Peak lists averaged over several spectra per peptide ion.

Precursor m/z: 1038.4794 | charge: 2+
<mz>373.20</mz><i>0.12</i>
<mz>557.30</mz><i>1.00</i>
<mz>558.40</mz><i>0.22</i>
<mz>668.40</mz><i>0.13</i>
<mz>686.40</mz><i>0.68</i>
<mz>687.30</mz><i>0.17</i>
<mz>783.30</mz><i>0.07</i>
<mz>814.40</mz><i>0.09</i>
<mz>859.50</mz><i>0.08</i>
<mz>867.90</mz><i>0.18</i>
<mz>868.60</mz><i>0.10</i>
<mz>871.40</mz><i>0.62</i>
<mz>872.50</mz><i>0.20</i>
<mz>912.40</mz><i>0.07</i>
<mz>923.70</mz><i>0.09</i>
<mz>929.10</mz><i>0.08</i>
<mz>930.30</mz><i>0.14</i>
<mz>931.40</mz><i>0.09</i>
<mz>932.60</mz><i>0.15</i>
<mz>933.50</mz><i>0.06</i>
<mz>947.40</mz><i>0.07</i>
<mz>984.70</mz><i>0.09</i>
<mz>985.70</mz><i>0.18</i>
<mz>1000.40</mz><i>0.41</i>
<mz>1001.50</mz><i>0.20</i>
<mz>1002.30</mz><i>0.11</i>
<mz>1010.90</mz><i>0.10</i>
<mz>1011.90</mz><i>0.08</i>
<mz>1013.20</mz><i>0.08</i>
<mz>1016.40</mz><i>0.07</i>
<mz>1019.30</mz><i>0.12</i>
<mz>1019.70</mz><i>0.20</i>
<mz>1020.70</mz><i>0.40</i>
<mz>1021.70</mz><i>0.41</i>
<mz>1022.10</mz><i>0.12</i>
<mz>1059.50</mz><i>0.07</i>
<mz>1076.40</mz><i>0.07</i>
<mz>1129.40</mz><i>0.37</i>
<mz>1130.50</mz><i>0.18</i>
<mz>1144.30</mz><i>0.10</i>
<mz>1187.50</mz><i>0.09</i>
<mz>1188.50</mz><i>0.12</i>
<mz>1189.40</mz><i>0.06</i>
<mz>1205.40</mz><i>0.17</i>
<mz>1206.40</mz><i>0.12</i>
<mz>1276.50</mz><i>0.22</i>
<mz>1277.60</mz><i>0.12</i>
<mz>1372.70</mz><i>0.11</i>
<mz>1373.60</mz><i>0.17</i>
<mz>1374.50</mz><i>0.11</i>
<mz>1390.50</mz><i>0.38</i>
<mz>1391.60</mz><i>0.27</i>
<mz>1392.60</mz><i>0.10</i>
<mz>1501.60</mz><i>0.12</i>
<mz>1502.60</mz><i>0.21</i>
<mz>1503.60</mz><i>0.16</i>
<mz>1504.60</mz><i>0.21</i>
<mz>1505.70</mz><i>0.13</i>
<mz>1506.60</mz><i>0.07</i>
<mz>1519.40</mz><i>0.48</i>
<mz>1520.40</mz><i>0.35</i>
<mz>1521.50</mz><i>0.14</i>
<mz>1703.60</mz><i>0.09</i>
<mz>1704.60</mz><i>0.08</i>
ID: VLETENNFEEGQEPSPTR (99%)
Modified residues: none
Calculated mass: 2074.9443 Da
Intensity explained: 71%
Protein: Microtubule-actin cross-linking factor 1 (Macf1, D3ZHV2)
Protein positions: 1882-1899
Order taken from the database: V1-L2, T4-E5, Q12-E13, P14-S15, P16-R18
Annotation:
373.20: y3
557.30: y5
558.40: y5 iso1
668.40: b6-H2O or y6-H2O
686.40: y6 or b6
783.30: b7-NH3
814.40: y7
867.90: y15++
871.40: y8
872.50: y8 iso1
930.30: b8-NH3
931.40: b8-NH3 iso1
932.60: y16++
947.40: b8
1000.40: y9
1001.50: y9 iso1
1059.50: b9-NH3
1076.40: b9
1129.40: y10
1130.50: y10 iso1
1187.50: b10-H2O
1188.50: b10-NH3
1189.40: b10-NH3 iso1
1205.40: b10
1206.40: b10 iso1
1276.50: y11
1277.60: y11 iso1
1373.60: b12-NH3 or y12-NH3
1390.50: y12 or b12
1501.60: b13-H2O
1502.60: b13-NH3
1503.60: b13-NH3 iso1
1504.60: y13
1505.70: y13 iso1
1519.40: b13
1520.40: b13 iso1
1703.60: b15
1704.60: b15 iso1

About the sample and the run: The sample was prepared from Rattus norvegicus. The data were collected using CID fragmentation. The fragment scans are low resolution (about ±0.5 m/z).